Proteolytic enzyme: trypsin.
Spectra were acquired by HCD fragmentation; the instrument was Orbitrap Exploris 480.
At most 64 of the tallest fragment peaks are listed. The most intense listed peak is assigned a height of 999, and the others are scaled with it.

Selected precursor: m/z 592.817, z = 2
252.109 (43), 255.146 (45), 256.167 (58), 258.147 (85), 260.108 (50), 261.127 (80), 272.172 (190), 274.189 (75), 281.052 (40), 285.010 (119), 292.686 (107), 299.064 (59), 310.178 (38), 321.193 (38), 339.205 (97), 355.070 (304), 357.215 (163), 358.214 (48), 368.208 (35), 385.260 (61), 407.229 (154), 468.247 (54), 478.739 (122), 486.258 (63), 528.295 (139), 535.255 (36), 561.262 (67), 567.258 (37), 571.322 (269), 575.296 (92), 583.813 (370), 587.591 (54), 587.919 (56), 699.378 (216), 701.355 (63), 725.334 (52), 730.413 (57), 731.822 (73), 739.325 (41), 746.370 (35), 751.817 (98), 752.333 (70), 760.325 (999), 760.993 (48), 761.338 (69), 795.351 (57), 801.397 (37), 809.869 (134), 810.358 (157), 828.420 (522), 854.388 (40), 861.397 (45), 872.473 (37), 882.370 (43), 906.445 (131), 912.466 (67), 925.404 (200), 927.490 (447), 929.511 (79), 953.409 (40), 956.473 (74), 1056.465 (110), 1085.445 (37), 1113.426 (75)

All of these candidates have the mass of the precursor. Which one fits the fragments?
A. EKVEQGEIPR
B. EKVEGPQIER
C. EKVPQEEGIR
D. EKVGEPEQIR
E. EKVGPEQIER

Candidate A.

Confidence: confident, 99%
Labelled peaks: 255.146 y2-NH3 | 258.147 b2 | 272.172 y2 | 339.205 b3-H2O | 357.215 b3 | 385.260 y3 | 468.247 b4-H2O | 486.258 b4 | 528.295 y9++ | 571.322 y5 | 583.813 p-H2O++ | 699.378 y6 | 828.420 y7 | 927.490 y8